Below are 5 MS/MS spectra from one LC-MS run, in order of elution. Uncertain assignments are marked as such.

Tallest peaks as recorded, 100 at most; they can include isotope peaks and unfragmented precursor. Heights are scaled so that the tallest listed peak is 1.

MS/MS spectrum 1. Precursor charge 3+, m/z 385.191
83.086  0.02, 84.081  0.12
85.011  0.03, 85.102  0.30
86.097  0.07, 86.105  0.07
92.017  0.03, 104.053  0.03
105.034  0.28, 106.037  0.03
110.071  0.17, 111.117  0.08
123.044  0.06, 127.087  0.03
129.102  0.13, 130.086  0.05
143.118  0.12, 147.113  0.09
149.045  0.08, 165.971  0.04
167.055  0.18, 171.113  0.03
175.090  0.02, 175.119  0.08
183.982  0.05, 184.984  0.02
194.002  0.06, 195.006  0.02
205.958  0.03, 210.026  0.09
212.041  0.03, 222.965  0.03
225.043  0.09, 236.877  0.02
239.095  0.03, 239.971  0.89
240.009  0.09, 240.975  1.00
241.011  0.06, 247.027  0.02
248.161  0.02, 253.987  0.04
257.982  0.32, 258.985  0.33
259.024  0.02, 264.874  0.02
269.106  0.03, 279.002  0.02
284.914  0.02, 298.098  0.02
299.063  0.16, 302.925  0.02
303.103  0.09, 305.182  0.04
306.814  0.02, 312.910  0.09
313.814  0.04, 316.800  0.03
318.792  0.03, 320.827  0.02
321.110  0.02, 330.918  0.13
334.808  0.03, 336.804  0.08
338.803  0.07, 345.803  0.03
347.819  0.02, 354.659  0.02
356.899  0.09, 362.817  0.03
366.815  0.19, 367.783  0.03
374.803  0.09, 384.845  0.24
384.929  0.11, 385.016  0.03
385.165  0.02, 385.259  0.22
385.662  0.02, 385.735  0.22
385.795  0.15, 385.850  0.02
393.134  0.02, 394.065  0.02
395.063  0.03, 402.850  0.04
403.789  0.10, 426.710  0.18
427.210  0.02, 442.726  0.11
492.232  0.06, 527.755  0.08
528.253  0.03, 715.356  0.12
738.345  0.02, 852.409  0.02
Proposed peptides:
1) VAMHC[+57.0215]HLGTK: highly likely, 90%
Annotation:
* 84.081 = Imm-K-NH3
* 86.097 = Imm-L/I
* 104.053 = Imm-M
* 110.071 = Imm-H
* 129.102 = y1-H2O
* 130.086 = y1-NH3
* 143.118 = a2
* 147.113 = y1
* 171.113 = b2
* 248.161 = y2
* 305.182 = y3
* 426.710 = y7++
* 427.210 = y7++ iso1
* 492.232 = y8++
* 527.755 = y9++
* 528.253 = y9++ iso1
* 715.356 = y6
* 852.409 = y7

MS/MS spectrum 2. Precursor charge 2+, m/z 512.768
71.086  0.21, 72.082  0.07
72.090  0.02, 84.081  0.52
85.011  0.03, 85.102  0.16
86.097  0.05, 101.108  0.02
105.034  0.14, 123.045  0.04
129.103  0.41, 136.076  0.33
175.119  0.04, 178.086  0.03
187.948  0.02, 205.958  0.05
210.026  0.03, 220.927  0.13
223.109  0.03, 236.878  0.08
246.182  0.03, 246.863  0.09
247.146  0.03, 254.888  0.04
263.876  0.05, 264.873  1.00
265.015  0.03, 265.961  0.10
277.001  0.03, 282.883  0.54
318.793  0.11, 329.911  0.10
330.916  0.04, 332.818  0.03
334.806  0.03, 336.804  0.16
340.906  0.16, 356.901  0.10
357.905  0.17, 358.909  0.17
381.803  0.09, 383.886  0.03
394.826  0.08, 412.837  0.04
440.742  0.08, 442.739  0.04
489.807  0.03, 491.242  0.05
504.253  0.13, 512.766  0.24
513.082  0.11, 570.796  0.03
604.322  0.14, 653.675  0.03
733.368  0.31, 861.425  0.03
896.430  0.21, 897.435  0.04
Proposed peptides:
1) KYELNVCR: highly likely, 90%
Annotation:
* 72.082 = Imm-V
* 84.081 = Imm-K-NH3
* 86.097 = Imm-L/I
* 101.108 = a1
* 136.076 = Imm-Y
* 175.119 = y1
* 491.242 = y4
* 504.253 = parent-NH3++
* 512.766 = parent++
* 604.322 = y5
* 733.368 = y6
* 896.430 = y7
* 897.435 = y7 iso1

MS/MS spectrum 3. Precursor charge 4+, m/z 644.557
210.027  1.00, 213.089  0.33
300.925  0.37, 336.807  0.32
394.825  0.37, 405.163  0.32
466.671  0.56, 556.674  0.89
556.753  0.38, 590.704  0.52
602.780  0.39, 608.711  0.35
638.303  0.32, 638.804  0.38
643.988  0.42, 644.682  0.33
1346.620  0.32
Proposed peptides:
1) LHRFDENYEAAPGAKPVWSPDSS via the M+2 peak: about even, 60%
Annotation:
* 405.163 = y4
* 602.780 = b9++
* 638.303 = b10++
* 638.804 = b10++ iso1
* 1346.620 = b11

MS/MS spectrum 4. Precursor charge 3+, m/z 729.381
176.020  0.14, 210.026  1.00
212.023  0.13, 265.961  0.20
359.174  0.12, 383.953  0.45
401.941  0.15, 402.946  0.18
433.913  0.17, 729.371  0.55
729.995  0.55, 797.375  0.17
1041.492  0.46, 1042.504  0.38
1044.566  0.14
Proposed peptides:
1) KLTLTEPFNVPFDASTFEK via the M+2 peak: about even, 60%
Annotation:
* 359.174 = int PFN
* 797.375 = y7
* 1041.492 = y9
* 1042.504 = y9 iso1
* 1044.566 = b9

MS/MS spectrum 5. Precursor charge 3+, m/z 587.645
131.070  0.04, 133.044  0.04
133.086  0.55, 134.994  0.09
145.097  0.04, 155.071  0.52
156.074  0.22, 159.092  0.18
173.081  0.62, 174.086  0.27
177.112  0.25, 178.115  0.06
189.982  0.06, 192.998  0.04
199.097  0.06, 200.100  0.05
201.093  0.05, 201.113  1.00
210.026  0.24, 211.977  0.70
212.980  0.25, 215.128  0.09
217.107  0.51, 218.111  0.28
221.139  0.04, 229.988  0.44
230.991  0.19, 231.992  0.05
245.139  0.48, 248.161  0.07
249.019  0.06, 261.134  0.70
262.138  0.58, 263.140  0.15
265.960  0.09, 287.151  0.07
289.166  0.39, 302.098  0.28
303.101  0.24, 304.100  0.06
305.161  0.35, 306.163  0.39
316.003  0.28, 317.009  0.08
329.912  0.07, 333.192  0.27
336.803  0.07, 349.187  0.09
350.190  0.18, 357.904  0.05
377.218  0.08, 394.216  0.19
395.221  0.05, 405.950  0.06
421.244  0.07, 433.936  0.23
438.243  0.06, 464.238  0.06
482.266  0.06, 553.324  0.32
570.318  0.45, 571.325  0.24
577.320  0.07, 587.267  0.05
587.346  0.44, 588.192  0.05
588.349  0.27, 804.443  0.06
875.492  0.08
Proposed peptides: unidentified

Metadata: The study covers Leishmania tarentolae and Trypanosoma cruzi strain CL Brener. Proteins were digested with trypsin. Measurements were performed with Q Exactive as the instrument.